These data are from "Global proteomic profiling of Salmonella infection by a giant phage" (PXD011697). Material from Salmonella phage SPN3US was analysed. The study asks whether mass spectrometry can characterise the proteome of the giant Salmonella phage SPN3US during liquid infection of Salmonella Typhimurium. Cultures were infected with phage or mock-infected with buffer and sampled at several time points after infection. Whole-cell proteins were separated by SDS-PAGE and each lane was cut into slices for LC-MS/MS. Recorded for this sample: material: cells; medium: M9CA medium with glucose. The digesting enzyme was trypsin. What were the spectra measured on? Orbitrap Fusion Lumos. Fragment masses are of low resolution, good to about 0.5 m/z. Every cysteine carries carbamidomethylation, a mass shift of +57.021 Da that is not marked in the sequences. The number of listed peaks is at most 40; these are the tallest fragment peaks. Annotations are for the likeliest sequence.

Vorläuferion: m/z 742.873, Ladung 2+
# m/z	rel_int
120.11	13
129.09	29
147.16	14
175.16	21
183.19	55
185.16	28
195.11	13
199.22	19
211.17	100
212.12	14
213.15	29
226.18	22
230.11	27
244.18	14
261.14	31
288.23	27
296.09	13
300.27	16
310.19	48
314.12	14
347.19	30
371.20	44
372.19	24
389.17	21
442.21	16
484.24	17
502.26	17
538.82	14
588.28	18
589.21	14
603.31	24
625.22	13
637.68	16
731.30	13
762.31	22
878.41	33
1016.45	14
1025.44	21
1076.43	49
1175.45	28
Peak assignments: 147.16 = y1, 261.14 = y2, 389.17 = y3, 502.26 = y4, 603.31 = y5, 731.30 = y6, 878.41 = y7, 1025.44 = y8, 129.09 = y1-H2O, 244.18 = y2-NH3, 371.20 = y3-H2O, 484.24 = y4-H2O, 213.15 = b2-H2O, 314.12 = b3-H2O, 442.21 = b4-H2O, 120.11 = imm. F
Proposed sequence: ETTQFFQTIQNK
Confidence: 0.99
Modified residues: none
Molecular formula: C66H101N17O22
Bond coverage: 8 of 11
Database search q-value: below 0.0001
Precursor neutral mass: 1483.731 Da
Stretches of unproven order: E1-Q4